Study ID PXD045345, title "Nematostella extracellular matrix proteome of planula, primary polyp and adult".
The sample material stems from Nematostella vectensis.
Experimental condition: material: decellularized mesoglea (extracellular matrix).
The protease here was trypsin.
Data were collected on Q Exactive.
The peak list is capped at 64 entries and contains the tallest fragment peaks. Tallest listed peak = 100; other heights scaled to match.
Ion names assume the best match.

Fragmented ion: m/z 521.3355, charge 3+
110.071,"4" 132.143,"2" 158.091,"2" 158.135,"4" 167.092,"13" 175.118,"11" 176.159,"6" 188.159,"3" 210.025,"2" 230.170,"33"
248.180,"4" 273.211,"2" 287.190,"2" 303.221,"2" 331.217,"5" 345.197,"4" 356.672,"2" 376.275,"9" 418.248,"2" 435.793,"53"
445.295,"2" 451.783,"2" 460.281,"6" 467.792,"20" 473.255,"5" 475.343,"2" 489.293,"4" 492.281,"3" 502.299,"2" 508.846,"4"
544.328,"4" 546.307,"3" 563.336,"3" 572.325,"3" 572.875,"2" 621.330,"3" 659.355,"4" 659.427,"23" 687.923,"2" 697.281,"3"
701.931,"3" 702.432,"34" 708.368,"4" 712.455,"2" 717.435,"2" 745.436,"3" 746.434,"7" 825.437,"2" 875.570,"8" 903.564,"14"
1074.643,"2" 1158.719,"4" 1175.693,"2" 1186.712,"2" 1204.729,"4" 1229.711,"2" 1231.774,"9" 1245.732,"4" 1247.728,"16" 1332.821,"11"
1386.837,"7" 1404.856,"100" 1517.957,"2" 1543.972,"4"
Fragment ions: whole tag at 230.170 | a1 at 303.221 | b1 at 331.217 | y1 at 376.275 | b2 at 418.248 | y2 at 475.343 | y5 2+ at 508.846 | b6 2+ at 544.328 | b3 at 546.307 | y6 2+ at 572.875 | y4 at 659.427 | a4 at 875.570 | b4 at 903.564 | a7 at 1158.719 | b7 at 1186.712 | y7 at 1231.774
Likeliest peptide: (+229.16)-TSQK(+229.16)PSVK(+229.16), probability 99%
PTMs: a TMT 6/10/11-plex tag on the N-terminus, a TMT 6/10/11-plex tag on K4 and a TMT 6/10/11-plex tag on K8 | Precursor mass error: +2.5 ppm | Intensity explained: 25% | Measured neutral mass: 1560.985 Da | Order taken from the database: P5-S6